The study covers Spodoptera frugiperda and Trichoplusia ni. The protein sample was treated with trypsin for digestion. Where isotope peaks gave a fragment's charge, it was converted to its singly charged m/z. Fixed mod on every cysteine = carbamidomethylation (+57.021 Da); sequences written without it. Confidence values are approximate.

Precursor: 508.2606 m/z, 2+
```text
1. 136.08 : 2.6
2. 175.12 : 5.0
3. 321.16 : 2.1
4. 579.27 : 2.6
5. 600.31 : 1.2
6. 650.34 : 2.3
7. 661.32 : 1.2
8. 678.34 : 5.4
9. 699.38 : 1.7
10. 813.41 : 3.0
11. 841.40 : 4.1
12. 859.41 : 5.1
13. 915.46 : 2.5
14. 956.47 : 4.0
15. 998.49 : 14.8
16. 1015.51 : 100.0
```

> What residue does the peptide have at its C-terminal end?
Residue: arginine (R).

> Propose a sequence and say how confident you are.
RCVYVYR
ID confidence: 0.99

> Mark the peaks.
1015.51 [parent], 678.34 [b5], 859.41 [y6], 175.12 [y1], 841.40 [b6], 813.41 [a6], 136.08 [immonium Y], 579.27 [b4], 650.34 [a5], 321.16 [y2-NH3], 699.38 [y5], 661.32 [b5-NH3], 600.31 [y4]

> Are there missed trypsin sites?
n = 1; after R1.